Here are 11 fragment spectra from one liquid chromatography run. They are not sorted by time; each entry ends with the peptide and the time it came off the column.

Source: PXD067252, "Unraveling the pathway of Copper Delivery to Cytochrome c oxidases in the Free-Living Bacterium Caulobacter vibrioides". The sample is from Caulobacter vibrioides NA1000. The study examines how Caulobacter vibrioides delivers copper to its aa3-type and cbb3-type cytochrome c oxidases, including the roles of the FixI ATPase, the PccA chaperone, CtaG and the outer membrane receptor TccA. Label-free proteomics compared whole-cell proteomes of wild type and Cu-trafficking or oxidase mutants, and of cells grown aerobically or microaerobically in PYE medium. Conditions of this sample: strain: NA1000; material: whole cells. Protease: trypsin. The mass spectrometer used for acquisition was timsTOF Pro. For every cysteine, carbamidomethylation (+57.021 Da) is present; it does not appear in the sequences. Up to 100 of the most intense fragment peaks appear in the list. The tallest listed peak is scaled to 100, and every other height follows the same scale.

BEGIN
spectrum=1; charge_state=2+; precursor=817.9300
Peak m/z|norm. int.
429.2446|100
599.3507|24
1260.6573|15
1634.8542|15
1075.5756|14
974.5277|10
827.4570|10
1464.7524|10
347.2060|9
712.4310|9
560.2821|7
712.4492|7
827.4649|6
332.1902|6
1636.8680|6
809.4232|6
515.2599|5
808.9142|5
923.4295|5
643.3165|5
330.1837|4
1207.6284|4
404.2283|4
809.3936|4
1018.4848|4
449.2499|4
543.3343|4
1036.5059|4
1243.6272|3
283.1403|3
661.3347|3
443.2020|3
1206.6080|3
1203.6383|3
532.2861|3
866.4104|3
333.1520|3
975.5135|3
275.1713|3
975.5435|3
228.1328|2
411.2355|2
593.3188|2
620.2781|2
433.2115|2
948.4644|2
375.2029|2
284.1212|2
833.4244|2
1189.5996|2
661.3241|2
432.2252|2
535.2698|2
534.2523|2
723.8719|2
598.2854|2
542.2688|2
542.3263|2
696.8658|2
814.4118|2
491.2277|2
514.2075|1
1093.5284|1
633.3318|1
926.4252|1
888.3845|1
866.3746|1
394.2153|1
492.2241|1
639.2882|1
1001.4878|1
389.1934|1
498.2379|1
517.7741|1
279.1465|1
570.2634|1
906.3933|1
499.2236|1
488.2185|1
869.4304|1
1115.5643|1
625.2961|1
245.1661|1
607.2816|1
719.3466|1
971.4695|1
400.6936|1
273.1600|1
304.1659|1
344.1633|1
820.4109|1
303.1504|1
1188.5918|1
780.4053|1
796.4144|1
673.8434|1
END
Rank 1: AVGFGQTFDIGIPGQK, secure
Annotated peaks:
429.2446 y4
599.3507 y6
1260.6573 y12
1634.8542 precursor
1075.5756 y10
974.5277 y9
1464.7524 y14
347.2060 a4
712.4310 y7
560.2821 b6
827.4649 y8
332.1902 y3
809.4232 precursor-NH3^2
808.9142 precursor-H2O^2
923.4295 b9
643.3165 b7-H2O
404.2283 a5
1018.4848 b10-H2O
1036.5059 b10
1243.6272 y12-NH3
283.1403 internal PGQ
661.3347 b7
1206.6080 b12
1203.6383 y11
532.2861 a6
275.1713 y2
228.1328 b3
411.2355 y4-H2O
593.3188 y11-H2O^2
375.2029 b4
1189.5996 b12-NH3
432.2252 b5
723.8719 y14-H2O^2
542.2688 b6-H2O
542.3263 y5
1093.5284 b11
633.3318 a7
906.3933 b9-NH3
304.1659 internal VGF
1188.5918 b12-H2O
tR = 41.1 min

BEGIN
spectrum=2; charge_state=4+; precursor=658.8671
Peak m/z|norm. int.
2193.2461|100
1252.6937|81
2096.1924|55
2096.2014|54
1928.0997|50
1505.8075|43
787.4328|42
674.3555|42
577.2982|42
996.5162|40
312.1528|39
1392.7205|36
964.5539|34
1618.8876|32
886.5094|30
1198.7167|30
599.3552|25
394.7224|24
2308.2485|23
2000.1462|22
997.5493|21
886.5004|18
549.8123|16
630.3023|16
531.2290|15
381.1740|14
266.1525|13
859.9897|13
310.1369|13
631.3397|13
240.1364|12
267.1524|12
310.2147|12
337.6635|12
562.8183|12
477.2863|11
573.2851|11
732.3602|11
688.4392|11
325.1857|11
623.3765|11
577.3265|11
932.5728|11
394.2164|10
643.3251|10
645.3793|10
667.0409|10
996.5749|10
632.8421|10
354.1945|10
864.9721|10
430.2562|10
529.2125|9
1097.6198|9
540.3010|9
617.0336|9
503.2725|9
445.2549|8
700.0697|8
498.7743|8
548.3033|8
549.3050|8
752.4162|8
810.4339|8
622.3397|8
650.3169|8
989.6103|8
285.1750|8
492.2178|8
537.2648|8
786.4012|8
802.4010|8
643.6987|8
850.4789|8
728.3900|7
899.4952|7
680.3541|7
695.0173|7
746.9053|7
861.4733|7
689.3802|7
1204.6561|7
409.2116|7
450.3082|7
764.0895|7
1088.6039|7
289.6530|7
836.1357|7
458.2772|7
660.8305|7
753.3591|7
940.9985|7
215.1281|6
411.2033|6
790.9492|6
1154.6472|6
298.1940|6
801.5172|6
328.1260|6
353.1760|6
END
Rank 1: GAPVDPPAPLVLIMHKPLGVVCSHK, secure
Annotated peaks:
2193.2461 y20
1252.6937 y23^2
2096.1924 y19
1928.0997 y17
1505.8075 y13
577.2982 internal PVDPPA
996.5162 y9
312.1528 internal PVD
1392.7205 y12
964.5539 y17^2
1618.8876 y14
2308.2485 y21
630.3023 y5
531.2290 y4
381.1740 internal DPPA
310.1369 internal DPP
631.3397 y11^2
562.8183 y10^2
325.1857 b4
667.0409 y18^3
540.3010 y14^3
498.7743 y9^2
622.3397 y11-H2O^2
537.2648 b6
786.4012 y7
802.4010 b9
850.4789 y15-H2O^2
1088.6039 y20-NH3^2
1154.6472 y21^2
tR = 45.4 min

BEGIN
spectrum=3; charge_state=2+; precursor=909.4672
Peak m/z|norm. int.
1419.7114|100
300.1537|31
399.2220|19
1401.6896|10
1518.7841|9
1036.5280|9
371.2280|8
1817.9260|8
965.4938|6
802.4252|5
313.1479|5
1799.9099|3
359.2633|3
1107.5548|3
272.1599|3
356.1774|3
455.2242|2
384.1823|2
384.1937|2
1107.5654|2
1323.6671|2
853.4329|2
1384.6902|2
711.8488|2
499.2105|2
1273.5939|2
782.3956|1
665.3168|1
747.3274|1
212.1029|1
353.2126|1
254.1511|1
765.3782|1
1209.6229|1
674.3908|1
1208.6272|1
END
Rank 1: ADLVPNTAAYENEALVK, secure
Annotated peaks:
1419.7114 y13
300.1537 b3
399.2220 b4
1401.6896 y13-H2O
1518.7841 y14
1036.5280 y9
371.2280 a4
1817.9260 precursor
965.4938 y8
802.4252 y7
313.1479 internal PNT
359.2633 y3
272.1599 a3
455.2242 internal PNTAA
1107.5654 y10
853.4329 b9
782.3956 b8
212.1029 internal PN
765.3782 b8-NH3
1209.6229 y11+i
1208.6272 y11
tR = 36.2 min

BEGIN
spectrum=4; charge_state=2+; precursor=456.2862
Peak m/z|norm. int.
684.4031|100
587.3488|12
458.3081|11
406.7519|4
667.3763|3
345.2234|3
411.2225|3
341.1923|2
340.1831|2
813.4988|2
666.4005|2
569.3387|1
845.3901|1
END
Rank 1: VKPELAVR, secure
Annotated peaks:
684.4031 y6
587.3488 y5
458.3081 y4
406.7519 y7^2
667.3763 y6-NH3
345.2234 y3
411.2225 internal PELA
340.1831 internal PEL
569.3387 y5-H2O
tR = 20.2 min

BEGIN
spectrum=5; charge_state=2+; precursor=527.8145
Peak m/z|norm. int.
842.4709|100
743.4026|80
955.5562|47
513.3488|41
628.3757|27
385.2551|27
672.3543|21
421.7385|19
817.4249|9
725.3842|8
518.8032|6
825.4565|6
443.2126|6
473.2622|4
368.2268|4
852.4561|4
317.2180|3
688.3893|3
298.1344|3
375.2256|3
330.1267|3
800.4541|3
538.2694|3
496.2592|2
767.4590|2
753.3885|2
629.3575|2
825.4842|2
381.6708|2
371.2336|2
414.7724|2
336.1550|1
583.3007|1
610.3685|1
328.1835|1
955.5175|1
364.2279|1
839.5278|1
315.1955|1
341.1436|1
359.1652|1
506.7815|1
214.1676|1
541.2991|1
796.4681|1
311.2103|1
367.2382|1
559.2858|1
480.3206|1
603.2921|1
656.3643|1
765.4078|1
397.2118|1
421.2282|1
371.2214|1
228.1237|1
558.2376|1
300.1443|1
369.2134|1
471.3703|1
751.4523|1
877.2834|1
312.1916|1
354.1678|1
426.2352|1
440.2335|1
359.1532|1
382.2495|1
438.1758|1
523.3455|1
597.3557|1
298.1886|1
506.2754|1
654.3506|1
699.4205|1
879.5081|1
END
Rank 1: VLVDDKPLR, secure
Annotated peaks:
842.4709 y7
743.4026 y6
955.5562 y8
513.3488 y4
628.3757 y5
385.2551 y3
421.7385 y7^2
443.2126 internal LVDD
368.2268 y3-NH3
330.1267 internal VDD
610.3685 y5-H2O
328.1835 internal LVD
359.1532 internal DDK
tR = 23.4 min

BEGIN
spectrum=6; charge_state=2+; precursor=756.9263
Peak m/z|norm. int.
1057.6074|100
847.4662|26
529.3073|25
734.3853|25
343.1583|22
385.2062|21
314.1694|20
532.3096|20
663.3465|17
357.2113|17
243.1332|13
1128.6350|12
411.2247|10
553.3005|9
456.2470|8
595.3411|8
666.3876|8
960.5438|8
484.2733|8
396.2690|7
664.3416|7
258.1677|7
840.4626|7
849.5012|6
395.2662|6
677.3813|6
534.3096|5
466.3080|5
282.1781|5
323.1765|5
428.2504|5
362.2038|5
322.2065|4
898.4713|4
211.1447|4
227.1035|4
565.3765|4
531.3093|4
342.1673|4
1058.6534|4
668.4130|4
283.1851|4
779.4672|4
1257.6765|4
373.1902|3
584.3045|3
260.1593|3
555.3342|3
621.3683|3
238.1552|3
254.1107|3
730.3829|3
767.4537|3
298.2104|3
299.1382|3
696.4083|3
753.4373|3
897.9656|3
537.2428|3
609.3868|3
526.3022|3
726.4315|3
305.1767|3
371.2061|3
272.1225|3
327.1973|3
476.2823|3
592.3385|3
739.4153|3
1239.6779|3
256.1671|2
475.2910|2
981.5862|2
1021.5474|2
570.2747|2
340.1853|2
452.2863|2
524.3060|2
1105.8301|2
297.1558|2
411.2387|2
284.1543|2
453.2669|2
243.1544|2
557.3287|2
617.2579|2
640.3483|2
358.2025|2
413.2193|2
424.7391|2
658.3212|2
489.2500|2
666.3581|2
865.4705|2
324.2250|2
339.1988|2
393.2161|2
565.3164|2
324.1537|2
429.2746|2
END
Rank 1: AALEAPILAMGIGSAK, secure
Annotated peaks:
1057.6074 y11
847.4662 y9
529.3073 y11^2
734.3853 y8
385.2062 b4
314.1694 internal ALE
532.3096 y6
663.3465 y7
357.2113 a4
243.1332 internal LE
1128.6350 y12
411.2247 internal LEAP
553.3005 b6
456.2470 b5
666.3876 b7
960.5438 y10
395.2662 internal APIL
677.3813 y14-NH3^2
428.2504 a5
362.2038 y4
211.1447 internal PI
779.4672 b8
1257.6765 y13
373.1902 internal LAMG
238.1552 b3-H2O
298.2104 internal ILA
526.3022 internal PILAM
305.1767 y3
1239.6779 y13-H2O
256.1671 b3
475.2910 y5
tR = 43.0 min

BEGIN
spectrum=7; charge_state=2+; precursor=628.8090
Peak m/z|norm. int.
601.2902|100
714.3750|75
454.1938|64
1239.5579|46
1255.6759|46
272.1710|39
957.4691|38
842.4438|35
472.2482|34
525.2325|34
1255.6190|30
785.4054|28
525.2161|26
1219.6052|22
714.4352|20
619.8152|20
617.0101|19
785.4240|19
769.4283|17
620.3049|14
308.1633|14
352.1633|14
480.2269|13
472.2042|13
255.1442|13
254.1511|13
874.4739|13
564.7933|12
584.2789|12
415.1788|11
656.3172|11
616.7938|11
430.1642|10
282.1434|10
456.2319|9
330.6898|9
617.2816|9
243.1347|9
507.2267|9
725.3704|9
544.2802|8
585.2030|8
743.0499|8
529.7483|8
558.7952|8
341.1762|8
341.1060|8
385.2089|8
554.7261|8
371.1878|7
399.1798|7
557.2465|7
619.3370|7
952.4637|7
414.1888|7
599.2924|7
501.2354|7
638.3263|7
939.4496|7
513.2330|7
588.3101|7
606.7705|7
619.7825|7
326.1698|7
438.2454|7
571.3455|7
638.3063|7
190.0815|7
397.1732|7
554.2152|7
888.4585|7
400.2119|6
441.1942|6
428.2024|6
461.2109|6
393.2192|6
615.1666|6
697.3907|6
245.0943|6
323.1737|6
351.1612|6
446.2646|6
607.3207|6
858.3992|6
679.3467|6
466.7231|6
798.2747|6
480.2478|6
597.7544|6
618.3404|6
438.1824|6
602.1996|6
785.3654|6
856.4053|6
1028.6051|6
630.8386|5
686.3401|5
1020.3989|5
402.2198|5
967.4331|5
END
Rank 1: EGLDGALEAEPR, secure
Annotated peaks:
601.2902 y5
714.3750 y6
454.1938 b5-H2O
272.1710 y2
957.4691 y9
842.4438 y8
472.2482 y4
525.2325 b6-H2O
619.8152 precursor-H2O^2
785.4240 y7
620.3049 precursor-NH3^2
472.2042 b5
255.1442 y2-NH3
584.2789 y5-NH3
415.1788 b4
656.3172 b7
282.1434 b3-H2O
243.1347 internal LE
385.2089 internal ALEA
939.4496 y9-H2O
638.3063 b7-H2O
397.1732 b4-H2O
785.3654 b8
856.4053 b9
967.4331 b10-H2O
tR = 29.7 min

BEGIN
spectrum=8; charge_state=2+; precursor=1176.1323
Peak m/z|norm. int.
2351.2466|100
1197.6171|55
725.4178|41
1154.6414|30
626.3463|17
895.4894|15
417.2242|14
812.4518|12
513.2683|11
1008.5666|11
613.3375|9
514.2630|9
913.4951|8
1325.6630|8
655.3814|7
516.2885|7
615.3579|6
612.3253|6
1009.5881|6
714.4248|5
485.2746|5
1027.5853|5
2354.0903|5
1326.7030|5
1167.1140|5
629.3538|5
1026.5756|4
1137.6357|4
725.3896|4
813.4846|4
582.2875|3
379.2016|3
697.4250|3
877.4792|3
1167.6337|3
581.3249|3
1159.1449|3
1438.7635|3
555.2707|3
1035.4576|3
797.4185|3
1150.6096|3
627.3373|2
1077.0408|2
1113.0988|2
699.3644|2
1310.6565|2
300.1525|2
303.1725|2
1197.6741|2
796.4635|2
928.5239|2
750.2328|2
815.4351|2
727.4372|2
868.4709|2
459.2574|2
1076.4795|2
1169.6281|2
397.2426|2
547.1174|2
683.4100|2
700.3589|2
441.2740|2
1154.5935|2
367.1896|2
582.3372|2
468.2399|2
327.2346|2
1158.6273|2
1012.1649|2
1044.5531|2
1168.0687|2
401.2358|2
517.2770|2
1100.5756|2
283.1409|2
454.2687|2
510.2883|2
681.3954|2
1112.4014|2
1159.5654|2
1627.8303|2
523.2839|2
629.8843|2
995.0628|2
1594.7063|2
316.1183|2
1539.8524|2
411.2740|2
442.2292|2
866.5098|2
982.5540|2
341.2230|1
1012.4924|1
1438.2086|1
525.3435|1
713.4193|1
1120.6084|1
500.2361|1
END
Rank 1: AGIEAALVSTLQPGDDVVVVNAGR, secure
Annotated peaks:
2351.2466 precursor
1197.6171 y12
725.4178 b8
1154.6414 b12
626.3463 b7
895.4894 b10-H2O
417.2242 y4
812.4518 b9
513.2683 b6
1008.5666 b11-H2O
913.4951 b10
1325.6630 y13
516.2885 y5
615.3579 y6
714.4248 y7
485.2746 a6
1027.5853 b11+i
1167.1140 precursor-H2O^2
1026.5756 b11
1137.6357 b12-NH3
813.4846 y8
697.4250 a8
1167.6337 precursor-NH3^2
1438.7635 y14
300.1525 internal GIE
303.1725 y3
796.4635 y8-NH3
928.5239 y9
401.2358 internal LVST
1100.5756 y11
283.1409 internal QPG
442.2292 b5
tR = 44.0 min

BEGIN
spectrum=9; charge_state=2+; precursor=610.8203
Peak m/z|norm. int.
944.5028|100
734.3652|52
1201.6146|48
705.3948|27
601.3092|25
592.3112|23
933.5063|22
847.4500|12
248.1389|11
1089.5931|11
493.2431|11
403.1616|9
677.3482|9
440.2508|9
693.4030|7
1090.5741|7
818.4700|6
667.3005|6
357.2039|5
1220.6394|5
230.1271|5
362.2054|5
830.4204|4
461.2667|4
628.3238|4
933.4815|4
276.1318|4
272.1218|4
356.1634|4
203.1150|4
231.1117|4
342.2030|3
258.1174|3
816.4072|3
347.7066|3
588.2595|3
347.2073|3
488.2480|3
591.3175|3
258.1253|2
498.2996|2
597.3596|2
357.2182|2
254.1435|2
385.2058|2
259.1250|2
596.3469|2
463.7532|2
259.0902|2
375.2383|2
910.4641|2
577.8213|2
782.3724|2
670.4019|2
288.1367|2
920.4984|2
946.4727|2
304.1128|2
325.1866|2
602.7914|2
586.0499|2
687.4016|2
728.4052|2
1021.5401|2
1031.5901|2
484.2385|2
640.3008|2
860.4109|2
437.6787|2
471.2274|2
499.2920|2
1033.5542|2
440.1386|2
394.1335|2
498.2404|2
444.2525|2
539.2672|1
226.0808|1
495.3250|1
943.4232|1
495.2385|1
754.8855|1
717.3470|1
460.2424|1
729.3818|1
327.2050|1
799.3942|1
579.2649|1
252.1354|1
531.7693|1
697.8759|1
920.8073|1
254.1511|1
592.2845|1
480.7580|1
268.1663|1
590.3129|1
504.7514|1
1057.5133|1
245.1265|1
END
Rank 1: MGVDILVMGGTK, secure
Annotated peaks:
705.3948 y7
592.3112 y6
933.5063 y9
1089.5931 y11
493.2431 y5
403.1616 b4
1220.6394 precursor
362.2054 y4
272.1218 internal GVD
342.2030 internal DIL
385.2058 internal GVDI
288.1367 b3
728.4052 b7
498.2404 b5-H2O
tR = 39.7 min

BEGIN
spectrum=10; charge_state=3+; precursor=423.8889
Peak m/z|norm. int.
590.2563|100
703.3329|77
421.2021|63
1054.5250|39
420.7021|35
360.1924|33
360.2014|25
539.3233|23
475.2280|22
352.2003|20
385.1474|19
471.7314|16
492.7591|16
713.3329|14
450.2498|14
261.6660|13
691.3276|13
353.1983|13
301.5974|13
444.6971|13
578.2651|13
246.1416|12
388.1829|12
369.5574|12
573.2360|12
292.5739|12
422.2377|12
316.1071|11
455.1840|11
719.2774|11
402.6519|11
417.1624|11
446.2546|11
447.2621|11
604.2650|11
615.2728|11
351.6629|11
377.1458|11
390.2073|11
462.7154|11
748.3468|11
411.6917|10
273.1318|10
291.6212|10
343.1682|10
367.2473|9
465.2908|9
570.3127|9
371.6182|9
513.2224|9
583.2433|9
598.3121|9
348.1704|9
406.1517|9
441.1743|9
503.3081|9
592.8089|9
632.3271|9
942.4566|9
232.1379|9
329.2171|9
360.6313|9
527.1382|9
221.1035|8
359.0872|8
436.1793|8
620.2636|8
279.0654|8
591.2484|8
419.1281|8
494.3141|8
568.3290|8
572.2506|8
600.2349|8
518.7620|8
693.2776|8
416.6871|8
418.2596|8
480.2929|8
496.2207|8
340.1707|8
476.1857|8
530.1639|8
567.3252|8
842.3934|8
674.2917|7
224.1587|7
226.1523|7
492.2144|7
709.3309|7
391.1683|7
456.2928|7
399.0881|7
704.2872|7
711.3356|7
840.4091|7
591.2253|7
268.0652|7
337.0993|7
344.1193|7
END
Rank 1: SKLTHIDDQGR, secure
Annotated peaks:
590.2563 y5
703.3329 y6
1054.5250 y9
420.7021 y7^2
360.2014 y3
475.2280 y4
352.2003 internal LTH
573.2360 y5-NH3
462.7154 y8-NH3^2
411.6917 y7-H2O^2
343.1682 y3-NH3
232.1379 y2
329.2171 b3
572.2506 y5-H2O
518.7620 y9-H2O^2
480.2929 internal KLTH
567.3252 b5
840.4091 y7
tR = 14.6 min

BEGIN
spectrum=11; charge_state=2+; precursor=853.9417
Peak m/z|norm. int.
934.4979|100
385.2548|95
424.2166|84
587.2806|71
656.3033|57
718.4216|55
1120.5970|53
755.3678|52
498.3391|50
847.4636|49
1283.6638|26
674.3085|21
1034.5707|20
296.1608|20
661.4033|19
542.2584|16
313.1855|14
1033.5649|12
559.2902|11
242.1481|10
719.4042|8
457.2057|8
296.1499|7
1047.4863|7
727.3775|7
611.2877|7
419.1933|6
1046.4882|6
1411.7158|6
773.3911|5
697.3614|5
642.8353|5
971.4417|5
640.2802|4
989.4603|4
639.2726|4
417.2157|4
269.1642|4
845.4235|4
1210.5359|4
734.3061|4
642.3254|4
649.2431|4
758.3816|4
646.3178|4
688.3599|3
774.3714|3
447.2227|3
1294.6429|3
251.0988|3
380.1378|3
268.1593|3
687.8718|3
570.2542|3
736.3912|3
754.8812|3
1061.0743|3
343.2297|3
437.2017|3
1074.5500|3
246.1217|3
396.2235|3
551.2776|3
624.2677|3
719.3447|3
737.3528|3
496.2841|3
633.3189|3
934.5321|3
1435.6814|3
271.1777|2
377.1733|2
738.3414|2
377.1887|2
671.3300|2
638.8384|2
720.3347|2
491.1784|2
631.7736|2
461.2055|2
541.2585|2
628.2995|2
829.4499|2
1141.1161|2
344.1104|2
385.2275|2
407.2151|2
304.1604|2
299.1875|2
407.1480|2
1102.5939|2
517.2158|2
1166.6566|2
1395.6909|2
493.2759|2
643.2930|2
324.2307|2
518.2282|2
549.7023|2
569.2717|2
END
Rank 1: [Gln->pyro-Glu]-QALQYSVSEGYLPLR, secure
Annotated peaks:
934.4979 y8
385.2548 y3
424.2166 b4
587.2806 b5
656.3033 b6-H2O
718.4216 y6
1120.5970 y10
755.3678 b7-H2O
498.3391 y4
847.4636 y7
1283.6638 y11
674.3085 b6
296.1608 b3
661.4033 y5
313.1855 internal ALQ
1033.5649 y9
559.2902 a5
242.1481 internal LQ
1047.4863 b10+i
1046.4882 b10
1411.7158 y12
773.3911 b7
697.3614 y12-H2O^2
971.4417 b9-H2O
989.4603 b9
845.4235 precursor-NH3^2
642.3254 y11^2
646.3178 a6
570.2542 b5-NH3
437.2017 internal YSVS
396.2235 a4
633.3189 y11-H2O^2
271.1777 y2-NH3
829.4499 y7-H2O
1102.5939 y10-H2O
569.2717 b5-H2O
tR = 43.8 min